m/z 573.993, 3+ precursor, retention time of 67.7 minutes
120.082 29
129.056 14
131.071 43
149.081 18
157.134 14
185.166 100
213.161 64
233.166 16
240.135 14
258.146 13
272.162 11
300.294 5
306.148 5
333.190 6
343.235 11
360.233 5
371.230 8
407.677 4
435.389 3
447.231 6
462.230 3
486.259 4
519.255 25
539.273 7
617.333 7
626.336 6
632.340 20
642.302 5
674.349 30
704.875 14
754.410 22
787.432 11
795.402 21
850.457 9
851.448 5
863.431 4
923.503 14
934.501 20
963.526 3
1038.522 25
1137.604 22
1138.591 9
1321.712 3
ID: IVVSAIVDKYIGESAR
Assignment confidence: confident
Mods: none | Backbone bonds with an ion: 11 of 15 | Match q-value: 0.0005 | Taxon: Plasmodium falciparum | Precursor neutral mass: 1718.957 Da | Order not shown by the fragments: I1-V2, A5-I6, S14-R16
Peak identities: 185.166 a(2) | 213.161 b(2) | 240.135 VSA-H2O internal | 258.146 VSA internal | 272.162 SAI internal | 333.190 y(3) | 371.230 VSAI internal | 462.230 y(4) | 519.255 y(5) | 617.333 y(11)-NH3^2 | 632.340 y(6) | 704.875 y(13)^2 | 754.410 y(14)^2 | 795.402 y(7) | 923.503 y(8) | 1038.522 y(9) | 1137.604 y(10) | 1321.712 y(12)

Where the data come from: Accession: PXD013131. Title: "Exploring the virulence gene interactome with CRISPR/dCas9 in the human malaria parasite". Derived from Plasmodium falciparum 3D7. Formaldehyde cross-linked ring-stage parasites, nuclear chromatin sonicated, anti-HA immunoprecipitation of dCas9-3HA, on-bead trypsin/LysC digestion, C18 StageTip desalting; nanoLC-MS/MS data-dependent label-free on Q Exactive HF-X. Recorded for this sample: strain: 3D7. Peptides were produced with trypsin as the protease. Acquisition details: instrument Q Exactive HF-X, fragmentation HCD.